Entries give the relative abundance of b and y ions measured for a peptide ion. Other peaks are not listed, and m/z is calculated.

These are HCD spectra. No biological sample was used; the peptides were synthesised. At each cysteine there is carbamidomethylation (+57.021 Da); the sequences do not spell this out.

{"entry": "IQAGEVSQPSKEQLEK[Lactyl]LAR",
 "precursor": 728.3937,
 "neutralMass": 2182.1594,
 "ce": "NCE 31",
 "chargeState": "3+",
 "data": [[971.52,100,"y17^2"],[242.15,89,"b2"],[175.12,71,"y1"],[793.43,57,"y13^2"],[1370.76,54,"y11"],[685.89,46,"y11^2"],[936.00,37,"y16^2"],[688.40,18,"y5"],[801.48,17,"y6"],[313.19,16,"b3"],[559.36,14,"y4"],[749.91,13,"y12^2"],[929.54,13,"y7"],[246.16,12,"y2"],[842.97,12,"y14^2"],[907.49,11,"y15^2"],[685.35,11,"b7"],[499.25,8,"b5"],[1273.71,8,"y10"],[1035.54,6,"y18^2"],[910.46,5,"b9"],[1585.85,5,"y13"],[1058.58,5,"y8"],[370.21,2,"b4"],[359.24,1,"y3"],[1186.68,1,"y9"],[1498.82,1,"y12"]]}

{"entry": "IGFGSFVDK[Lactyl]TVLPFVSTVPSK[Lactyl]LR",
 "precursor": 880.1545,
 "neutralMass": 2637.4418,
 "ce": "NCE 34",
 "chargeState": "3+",
 "data": [[672.40,100,"y5"],[959.55,44,"y8"],[1302.74,31,"y11"],[771.47,17,"y6"],[1058.62,16,"y9"],[872.52,15,"y7"],[1223.63,10,"b11"],[1336.71,10,"b12"],[175.12,9,"y1"],[336.71,6,"y5^2"],[708.37,5,"b7"],[823.40,4,"b8"],[1124.56,4,"b10"],[1023.51,4,"b9"],[575.35,4,"y4"],[288.20,2,"y2"],[1415.83,2,"y12"],[1580.84,2,"b14"],[717.39,2,"b13^2"],[562.78,2,"b10^2"],[609.30,1,"b6"],[171.11,1,"b2"],[488.32,1,"y3"],[612.32,1,"b11^2"],[386.24,1,"y6^2"],[651.87,1,"y11^2"],[375.20,1,"b4"],[668.86,1,"b12^2"],[462.23,1,"b5"],[512.26,1,"b9^2"],[1132.63,1,"y19^2"],[318.18,1,"b3"]]}

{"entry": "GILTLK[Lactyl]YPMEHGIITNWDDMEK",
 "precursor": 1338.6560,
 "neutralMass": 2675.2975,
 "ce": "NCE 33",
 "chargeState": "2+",
 "data": [[385.24,100,"b4"],[284.20,60,"b3"],[171.11,44,"b2"],[1264.59,43,"y10"],[498.33,37,"b5"],[147.11,30,"y1"],[698.44,28,"b6"],[861.51,21,"b7"]]}

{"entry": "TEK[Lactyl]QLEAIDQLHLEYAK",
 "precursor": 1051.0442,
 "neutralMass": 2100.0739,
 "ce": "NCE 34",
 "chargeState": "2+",
 "data": [[431.21,100,"b3"],[218.15,79,"y2"],[760.40,68,"y6"],[1300.69,54,"y11"],[1116.57,49,"y9"],[1429.73,45,"y12"],[1542.82,44,"y13"],[1229.65,39,"y10"],[623.34,35,"y5"],[510.26,33,"y4"],[559.27,32,"b4"],[381.21,29,"y3"],[147.11,25,"y1"],[672.36,21,"b5"],[1001.54,21,"y8"],[231.10,19,"b2"],[873.48,19,"y7"],[985.52,14,"b8"],[1670.87,8,"y14"],[872.44,7,"b7"],[801.40,7,"b6"],[671.35,4,"b11^2"],[1478.75,4,"b12"],[1870.99,4,"y15"],[1720.88,3,"b14"]]}

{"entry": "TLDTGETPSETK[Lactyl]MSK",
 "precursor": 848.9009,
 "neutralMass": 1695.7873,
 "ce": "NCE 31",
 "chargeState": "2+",
 "data": [[979.48,100,"y8"],[215.14,59,"b2"],[330.17,43,"b3"],[1080.52,38,"y9"],[1266.59,27,"y11"],[565.30,20,"y4"],[718.33,19,"b7"],[1482.66,19,"y13"],[234.14,17,"y2"],[431.21,17,"b4"],[365.19,16,"y3"],[666.35,15,"y5"],[147.11,13,"y1"],[1367.64,13,"y12"],[882.42,11,"y7"],[617.28,10,"b6"],[795.39,10,"y6"],[1209.57,7,"y10"],[488.24,6,"b5"],[490.24,6,"y8^2"],[1132.50,3,"b11"],[902.41,3,"b9"],[1031.45,1,"b10"]]}